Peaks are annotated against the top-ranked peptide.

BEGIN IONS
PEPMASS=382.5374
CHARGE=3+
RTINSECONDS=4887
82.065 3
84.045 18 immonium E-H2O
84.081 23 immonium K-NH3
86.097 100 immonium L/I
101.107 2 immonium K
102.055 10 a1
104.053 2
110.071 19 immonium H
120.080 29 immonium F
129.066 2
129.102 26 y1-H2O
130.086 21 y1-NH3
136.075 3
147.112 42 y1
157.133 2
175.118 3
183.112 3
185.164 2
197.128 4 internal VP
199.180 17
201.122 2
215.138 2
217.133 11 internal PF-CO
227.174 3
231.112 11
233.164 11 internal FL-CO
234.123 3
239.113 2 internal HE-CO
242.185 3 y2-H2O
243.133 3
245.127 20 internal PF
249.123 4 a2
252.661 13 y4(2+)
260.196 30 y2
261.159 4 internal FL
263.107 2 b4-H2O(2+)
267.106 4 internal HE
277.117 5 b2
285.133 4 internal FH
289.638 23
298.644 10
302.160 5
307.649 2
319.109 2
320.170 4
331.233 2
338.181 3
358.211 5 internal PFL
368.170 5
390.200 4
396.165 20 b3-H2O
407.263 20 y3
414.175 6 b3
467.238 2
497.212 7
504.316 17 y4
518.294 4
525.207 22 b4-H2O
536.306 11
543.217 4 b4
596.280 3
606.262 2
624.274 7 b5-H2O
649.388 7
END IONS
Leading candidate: EFHEVPFLK, 99%
Theoretical neutral mass: 1144.5917 Da
Precursor mass error: -1.2 ppm
Explained intensity: 76%
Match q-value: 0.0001
Protein match: Poly [ADP-ribose] polymerase (PARP1, A0A671XE96)

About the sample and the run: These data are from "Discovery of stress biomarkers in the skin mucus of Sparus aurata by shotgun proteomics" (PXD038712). The biological material was derived from Sparus aurata. Experimental condition: material: skin mucus; treatment: hypoxia. Enzyme: trypsin. Instrument | Q Exactive.